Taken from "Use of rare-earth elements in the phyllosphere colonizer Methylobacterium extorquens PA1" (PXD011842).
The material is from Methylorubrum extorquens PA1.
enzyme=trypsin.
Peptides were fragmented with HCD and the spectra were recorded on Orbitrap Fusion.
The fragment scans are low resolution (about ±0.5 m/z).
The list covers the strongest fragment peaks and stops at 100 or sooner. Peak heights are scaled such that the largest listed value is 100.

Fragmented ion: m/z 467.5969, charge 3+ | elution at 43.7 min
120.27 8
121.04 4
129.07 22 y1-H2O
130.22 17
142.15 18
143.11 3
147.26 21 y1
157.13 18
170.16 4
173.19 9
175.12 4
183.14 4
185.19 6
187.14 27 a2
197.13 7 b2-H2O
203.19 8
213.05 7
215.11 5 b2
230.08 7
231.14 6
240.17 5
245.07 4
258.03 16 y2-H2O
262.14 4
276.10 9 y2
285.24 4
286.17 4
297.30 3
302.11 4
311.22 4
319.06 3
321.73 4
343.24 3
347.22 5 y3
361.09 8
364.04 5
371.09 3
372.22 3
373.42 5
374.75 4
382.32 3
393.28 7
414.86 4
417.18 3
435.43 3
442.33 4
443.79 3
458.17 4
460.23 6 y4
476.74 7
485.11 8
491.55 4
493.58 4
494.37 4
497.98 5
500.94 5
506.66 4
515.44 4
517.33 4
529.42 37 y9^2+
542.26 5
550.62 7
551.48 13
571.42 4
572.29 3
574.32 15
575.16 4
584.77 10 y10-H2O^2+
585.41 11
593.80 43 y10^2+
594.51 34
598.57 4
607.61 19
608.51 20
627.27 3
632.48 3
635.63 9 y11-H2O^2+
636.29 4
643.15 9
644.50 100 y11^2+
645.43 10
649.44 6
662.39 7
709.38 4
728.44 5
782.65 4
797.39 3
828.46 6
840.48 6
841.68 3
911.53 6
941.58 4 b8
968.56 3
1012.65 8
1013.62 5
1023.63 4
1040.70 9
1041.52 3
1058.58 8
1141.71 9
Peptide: ITEAQLREIAEK [99%]
Formula: C60H105N17O21
Calculated mass: 1399.7671 Da
Intensity explained: 37%
Bond coverage: 7 of 11
Protein match: Large ribosomal subunit protein uL11 (rplK, A9W8M0)
Taxon: Methylorubrum extorquens
Measured neutral mass: 1399.769 Da